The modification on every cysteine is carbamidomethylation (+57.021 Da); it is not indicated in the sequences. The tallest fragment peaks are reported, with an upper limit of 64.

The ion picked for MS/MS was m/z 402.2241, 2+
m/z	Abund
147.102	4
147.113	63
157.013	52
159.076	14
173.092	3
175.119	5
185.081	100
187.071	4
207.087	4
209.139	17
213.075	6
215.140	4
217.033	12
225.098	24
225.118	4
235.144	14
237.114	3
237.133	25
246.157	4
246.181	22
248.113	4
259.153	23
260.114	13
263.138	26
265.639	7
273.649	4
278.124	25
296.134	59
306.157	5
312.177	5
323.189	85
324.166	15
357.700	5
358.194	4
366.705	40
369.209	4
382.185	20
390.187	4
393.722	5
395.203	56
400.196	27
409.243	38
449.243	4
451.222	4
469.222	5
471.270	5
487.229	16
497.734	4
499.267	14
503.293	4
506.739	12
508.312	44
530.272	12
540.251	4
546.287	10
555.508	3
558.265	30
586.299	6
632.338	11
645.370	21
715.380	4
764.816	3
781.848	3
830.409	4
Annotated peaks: 147.113 [y1], 246.181 [y2], 409.243 [y3], 508.312 [y4], 645.370 [y5], 323.189 [y5^2+], 366.705 [y6^2+], 159.076 [b2], 296.134 [b3], 395.203 [b4], 558.265 [b5], 715.380 [y6-17], 357.700 [y6-18^2+], 358.194 [y6-17^2+], 278.124 [b3-18], 540.251 [b5-18], 530.272 [a5], 207.087 [int(SH-18)], 209.139 [int(HV-28)], 225.098 [int(SH)], 235.144 [int(VY-28)], 237.133 [int(HV)], 263.138 [int(VY)], 306.157 [int(SHV-18)], 324.166 [int(SHV)], 400.196 [int(HVY)], 487.229 [int(SHVY)], 499.267 [int(HVYV)]
Candidate peptides: {"ASHVYVK": 0.99}
Modifications: none; Monoisotopic mass: 802.4337 Da; Protein: Bifunctional protein FolD (folD, Q6MI74); Taxon: Bdellovibrio bacteriovorus; Measured neutral mass: 802.434 Da

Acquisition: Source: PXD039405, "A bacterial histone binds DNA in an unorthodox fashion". The sample: organism: Bdellovibrio bacteriovorus; material: cells; extract: whole cell extract; method: Q Exactive, HCD, 120 min gradient. The protein sample was treated with trypsin for digestion. Ion dissociation was performed by HCD.